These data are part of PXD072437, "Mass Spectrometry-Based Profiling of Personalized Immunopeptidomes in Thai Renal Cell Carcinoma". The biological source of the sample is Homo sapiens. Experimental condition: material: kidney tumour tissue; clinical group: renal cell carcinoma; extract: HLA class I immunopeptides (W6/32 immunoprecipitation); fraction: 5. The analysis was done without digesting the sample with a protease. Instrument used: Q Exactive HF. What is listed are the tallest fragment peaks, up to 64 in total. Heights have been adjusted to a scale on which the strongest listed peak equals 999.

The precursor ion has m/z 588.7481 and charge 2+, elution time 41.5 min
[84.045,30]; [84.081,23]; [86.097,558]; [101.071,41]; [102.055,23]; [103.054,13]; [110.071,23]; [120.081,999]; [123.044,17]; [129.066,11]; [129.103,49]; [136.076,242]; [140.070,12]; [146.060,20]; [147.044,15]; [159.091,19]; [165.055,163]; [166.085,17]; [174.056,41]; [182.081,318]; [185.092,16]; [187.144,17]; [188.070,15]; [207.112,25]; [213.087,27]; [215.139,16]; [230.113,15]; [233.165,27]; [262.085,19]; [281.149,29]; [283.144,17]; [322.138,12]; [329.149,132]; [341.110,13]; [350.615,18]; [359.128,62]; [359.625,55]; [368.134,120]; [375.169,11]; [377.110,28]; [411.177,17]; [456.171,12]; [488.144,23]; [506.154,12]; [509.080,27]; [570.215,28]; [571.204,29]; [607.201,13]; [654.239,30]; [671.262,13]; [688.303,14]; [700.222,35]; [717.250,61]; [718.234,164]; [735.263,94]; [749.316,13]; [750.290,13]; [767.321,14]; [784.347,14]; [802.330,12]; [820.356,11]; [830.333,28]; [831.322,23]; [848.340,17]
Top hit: QTEDNM[Oxidation]LFY, 99%
Modified residues: oxidation on M6 | Molecular formula: C51H73N11O19S | Theoretical neutral mass: 1175.4805 Da | Precursor mass error: +1.0 ppm | Bond coverage: 4 of 8 | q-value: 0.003 | From protein: Regulator of MON1-CCZ1 complex (RMC1, Q96DM3) | Position in protein: 602-610 | Protein's organism: Homo sapiens | Order not fixed by the main ion series: Q1-T2, E3-M6
Interpreted peaks:
84.045  imm(E-H2O)
86.097  imm(L/I)
101.071  a1
102.055  imm(E)
120.081  imm(F)
136.076  imm(Y)
182.081  y1
213.087  b2-NH3
230.113  b2
262.085  internal-NM[Oxidation]
329.149  y2
375.169  internal-NM[Oxidation]L
377.110  internal-DNM[Oxidation]
456.171  b4-H2O
506.154  internal-EDNM[Oxidation]
570.215  b5-H2O
571.204  b5-NH3
671.262  b6-CH4SO
717.250  b6-H2O
718.234  b6-NH3
735.263  b6
784.347  b7-CH4SO
820.356  a7
830.333  b7-H2O
831.322  b7-NH3
848.340  b7